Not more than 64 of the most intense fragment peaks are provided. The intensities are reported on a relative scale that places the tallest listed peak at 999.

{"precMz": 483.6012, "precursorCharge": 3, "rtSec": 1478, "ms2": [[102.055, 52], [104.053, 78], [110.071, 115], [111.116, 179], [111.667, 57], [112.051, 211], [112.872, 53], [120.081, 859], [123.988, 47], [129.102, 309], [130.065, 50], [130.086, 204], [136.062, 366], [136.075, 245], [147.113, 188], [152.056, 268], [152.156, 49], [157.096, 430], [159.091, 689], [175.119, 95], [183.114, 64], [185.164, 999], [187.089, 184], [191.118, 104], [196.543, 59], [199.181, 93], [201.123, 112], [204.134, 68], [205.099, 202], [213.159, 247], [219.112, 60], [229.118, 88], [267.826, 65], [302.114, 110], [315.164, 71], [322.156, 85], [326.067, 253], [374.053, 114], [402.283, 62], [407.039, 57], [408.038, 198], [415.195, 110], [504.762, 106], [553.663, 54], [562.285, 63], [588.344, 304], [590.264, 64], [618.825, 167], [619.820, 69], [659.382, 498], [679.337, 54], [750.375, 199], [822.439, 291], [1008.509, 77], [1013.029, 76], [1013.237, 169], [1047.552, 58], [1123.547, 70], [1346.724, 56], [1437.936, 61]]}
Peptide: VILDWYAGEVRK
Confidence: 99%
Theoretical neutral mass: 1447.7823 Da | Error: -0.4 ppm | Bond coverage: 8 of 11 | Taxon: Caulobacter vibrioides | Neutral mass: 1447.782 Da | Stretches of unproven order: V1-I2, G8-E9, V10-R11
Peaks accounted for: a2 185.164 | W immonium 159.091 | y6 659.382 | y1-18 129.102 | y5 588.344 | y7 822.439 | b2 213.159 | Y immonium 136.075 | y1-17 130.086 | y1 147.113 | y10^2 618.825 | int LD-28 201.123 | int LDW 415.195 | int DW 302.114 | y8^2 504.762 | int LD 229.118 | y8 1008.509 | y9 1123.547 | y9^2 562.285 | y3 402.283 | E immonium 102.055

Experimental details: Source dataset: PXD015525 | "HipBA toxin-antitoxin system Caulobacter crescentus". Biological source: Caulobacter vibrioides NA1000. Conditions of this sample: strain: NA1000; material: cells; genotype: wild type; time: exponential phase; medium: PYE; extract: SCX fraction, IMAC phosphopeptide enrichment. Proteolytic enzyme: trypsin. Instrument used: Q Exactive. Fragmentation used: HCD.